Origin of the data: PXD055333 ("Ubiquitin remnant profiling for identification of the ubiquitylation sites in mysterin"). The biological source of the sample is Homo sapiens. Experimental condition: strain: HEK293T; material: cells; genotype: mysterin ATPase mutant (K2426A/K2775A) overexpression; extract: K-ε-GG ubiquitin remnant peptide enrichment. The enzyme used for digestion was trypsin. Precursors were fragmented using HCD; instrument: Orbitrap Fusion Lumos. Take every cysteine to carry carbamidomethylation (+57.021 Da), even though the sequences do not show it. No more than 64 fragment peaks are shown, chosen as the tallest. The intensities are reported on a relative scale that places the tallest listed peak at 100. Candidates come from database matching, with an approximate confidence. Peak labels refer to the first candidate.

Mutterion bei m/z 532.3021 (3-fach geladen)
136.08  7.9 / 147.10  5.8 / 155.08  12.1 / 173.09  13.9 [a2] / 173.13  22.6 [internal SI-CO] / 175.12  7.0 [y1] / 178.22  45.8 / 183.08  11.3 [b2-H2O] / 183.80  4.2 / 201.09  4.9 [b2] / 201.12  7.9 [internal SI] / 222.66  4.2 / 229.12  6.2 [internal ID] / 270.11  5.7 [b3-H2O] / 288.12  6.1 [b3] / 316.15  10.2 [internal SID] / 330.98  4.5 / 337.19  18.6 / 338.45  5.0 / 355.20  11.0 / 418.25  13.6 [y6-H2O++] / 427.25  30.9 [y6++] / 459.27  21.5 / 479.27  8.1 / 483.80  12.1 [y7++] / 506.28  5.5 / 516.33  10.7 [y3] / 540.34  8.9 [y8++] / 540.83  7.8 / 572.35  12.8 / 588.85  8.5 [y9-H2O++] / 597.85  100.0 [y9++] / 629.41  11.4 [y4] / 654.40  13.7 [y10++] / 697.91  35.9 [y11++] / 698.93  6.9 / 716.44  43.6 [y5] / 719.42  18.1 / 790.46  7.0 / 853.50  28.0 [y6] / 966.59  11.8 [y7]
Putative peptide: EASIDILHSIVK(gg)R (confidence 0.99)
Elemental formula: C69H119N21O22
Monoisotopic mass: 1593.8839 Da
Precursor mass error: +0.4 ppm
Explained intensity: 67%
Bond coverage: 10 of 12
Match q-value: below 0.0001
Species: Homo sapiens
Observed mass: 1593.884 Da